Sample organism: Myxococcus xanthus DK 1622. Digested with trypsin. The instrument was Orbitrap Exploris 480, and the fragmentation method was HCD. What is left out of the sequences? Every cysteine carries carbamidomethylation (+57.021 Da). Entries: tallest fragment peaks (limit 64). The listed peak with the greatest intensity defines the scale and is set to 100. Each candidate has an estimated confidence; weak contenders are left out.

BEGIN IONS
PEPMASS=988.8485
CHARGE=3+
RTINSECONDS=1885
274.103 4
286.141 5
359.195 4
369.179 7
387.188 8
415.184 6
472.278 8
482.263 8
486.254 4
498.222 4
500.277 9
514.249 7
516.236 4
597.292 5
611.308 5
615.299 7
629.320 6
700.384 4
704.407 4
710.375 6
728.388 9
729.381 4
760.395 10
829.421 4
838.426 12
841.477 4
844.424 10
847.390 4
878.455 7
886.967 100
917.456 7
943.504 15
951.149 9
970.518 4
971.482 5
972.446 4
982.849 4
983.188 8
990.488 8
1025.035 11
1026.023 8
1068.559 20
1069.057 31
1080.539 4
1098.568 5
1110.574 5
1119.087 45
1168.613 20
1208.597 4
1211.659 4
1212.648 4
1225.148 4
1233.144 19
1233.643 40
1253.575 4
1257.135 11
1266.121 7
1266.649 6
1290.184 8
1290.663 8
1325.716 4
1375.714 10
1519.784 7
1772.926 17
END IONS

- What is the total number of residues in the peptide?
  Its length is 27 residues.

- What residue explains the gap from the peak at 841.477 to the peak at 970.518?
  Observed difference: 129.041. Matching residue: glutamate (E). Residue mass: 129.043.

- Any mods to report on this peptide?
  The answer is yes: deamidation on N3.

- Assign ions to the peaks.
  704.41: y6
841.48: y7
970.52: y8
1098.57: y9
1211.66: y10
1325.72: y11
1519.78: y13
760.40: y13++
838.43: y15++
1772.93: y16
886.97: y16++
943.50: y17++
1025.04: y18++
1068.56: y19++
1119.09: y20++
1168.61: y21++
1233.14: y22++
1375.71: y25++
951.15: y26+++
387.19: b4
500.28: b5
629.32: b6
728.39: b7
829.42: b8
878.46: y16-NH3++
1110.57: y20-NH3++
369.18: b4-H2O
482.26: b5-H2O
611.31: b6-H2O
710.38: b7-H2O
359.20: a4
472.28: a5
700.38: a7
982.85: precursor-H2O+++
983.19: precursor-NH3+++
274.10: int. TN(deam)G
286.14: int. N(deam)GI
415.18: int. N(deam)GIE
1069.06: y19++ 13C
1233.64: y22++ 13C

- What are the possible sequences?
  LTN(deam)GIEVTSYIPGVGHNLQEHSVVMIR
ID confidence: fairly high